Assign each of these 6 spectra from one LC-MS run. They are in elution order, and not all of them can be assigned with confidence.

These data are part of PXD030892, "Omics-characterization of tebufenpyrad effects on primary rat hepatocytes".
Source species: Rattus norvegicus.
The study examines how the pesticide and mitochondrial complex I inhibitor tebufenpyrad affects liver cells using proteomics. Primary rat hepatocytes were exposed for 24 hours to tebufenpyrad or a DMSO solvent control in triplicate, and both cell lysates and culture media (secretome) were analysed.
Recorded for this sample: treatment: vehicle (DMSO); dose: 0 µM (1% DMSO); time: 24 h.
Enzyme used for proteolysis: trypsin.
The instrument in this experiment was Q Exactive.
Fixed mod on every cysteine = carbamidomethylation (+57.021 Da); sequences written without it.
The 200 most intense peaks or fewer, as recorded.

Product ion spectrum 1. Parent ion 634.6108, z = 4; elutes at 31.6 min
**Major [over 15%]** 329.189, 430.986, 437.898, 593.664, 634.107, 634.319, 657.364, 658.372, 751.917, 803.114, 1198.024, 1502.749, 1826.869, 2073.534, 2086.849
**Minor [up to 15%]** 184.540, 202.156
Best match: KKESLVFAQTDKPIYKPGQTVR isolated at M+2
Certainty: 60%
Lower-ranked matches: none of these (prob. 40%)
Peak annotations: 657.364 is y_6 | 329.189 is y_6++ | 751.917 is y_13++ | 634.107 is precursor++++ | 658.372 is y_6 M+1

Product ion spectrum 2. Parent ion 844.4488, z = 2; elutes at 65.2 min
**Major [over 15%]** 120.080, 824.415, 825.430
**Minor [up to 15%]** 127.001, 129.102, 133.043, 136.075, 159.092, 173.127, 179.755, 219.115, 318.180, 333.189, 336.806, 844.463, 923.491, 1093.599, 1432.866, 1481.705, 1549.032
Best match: FALDFGLVPAPPEGTR isolated at M+1
Certainty: 90%
Calculated mass: 1685.8777 Da | Cleavages seen: 5 of 15 | Organism: Rattus norvegicus | Stretches of unproven order: F1-A2, L3-F5, G6-L7, P9-E13, G14-R16
Peak annotations: 333.189 is y_3 +GTR | 824.415 is y_8 | 923.491 is y_9 +V | 1093.599 is y_11 +GL | 219.115 is b_2 +FA | 318.180 is internal-FGL | 120.080 is F immonium

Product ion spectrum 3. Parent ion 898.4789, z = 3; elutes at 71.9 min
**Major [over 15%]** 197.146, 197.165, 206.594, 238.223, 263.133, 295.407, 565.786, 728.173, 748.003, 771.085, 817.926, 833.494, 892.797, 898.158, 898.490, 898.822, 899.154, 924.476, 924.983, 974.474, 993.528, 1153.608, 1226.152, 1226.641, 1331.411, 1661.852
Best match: KLFDELVVDKDLFHCLSFTIPR isolated at M+1
Certainty: 60%
Lower-ranked matches: none of these (prob. 40%)
Peak annotations: 833.494 is y_7 | 993.528 is y_8 +C | 565.786 is y_9++ +H | 924.476 is y_15++ | 924.983 is y_15++ M+1

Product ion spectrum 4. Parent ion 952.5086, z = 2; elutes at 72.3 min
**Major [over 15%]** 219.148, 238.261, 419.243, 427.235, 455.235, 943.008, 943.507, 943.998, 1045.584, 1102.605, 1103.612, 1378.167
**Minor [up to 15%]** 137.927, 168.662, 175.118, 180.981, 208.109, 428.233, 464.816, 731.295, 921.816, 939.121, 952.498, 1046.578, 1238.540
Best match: QPFVESLGPFTPAIFPR isolated at M+1
Certainty: 90%
Calculated mass: 1902.0040 Da | Cleavages seen: 4 of 16 | Organism: Rattus norvegicus | Stretches of unproven order: Q1-L7, P9-I14, F15-P16
Peak annotations: 175.118 is y_1 +R | 419.243 is y_3 +FP | 1045.584 is y_9 | 1102.605 is y_10 +G | 208.109 is b_2-H2O | 455.235 is b_4-NH3 | 943.008 is precursor-H2O++ | 943.507 is precursor-NH3++ | 1046.578 is y_9 M+1 | 1103.612 is y_10 M+1

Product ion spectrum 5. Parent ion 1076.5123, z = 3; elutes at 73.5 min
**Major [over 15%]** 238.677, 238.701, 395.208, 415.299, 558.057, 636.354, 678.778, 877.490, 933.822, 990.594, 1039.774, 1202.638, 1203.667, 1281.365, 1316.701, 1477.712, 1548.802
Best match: MVNSVEGCAGDALAGFVACNPDLQLLQGYR isolated at M+2
Certainty: 55%
Lower-ranked matches: none of these (prob. 45%)
Peak annotations: 395.208 is y_3 +GYR | 636.354 is y_5 +LQ | 877.490 is y_7 +QL | 990.594 is y_8 +L | 1202.638 is y_10 +PD | 1316.701 is y_11 +N

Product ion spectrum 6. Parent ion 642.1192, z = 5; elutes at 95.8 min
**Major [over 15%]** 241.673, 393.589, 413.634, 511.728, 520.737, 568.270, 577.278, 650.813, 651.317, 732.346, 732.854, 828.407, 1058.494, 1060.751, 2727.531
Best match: VHRQEDMGSLFYLMLDVLETGCHVLSR isolated at M+1
Certainty: 60%
Lower-ranked matches: none of these (prob. 40%)
Peak annotations: 520.737 is b_9++ | 577.278 is b_10++ +L | 650.813 is b_11++ +F | 732.346 is b_12++ +Y | 511.728 is b_9-H2O++ | 568.270 is b_10-H2O++ | 651.317 is b_11++ M+1 | 732.854 is b_12++ M+1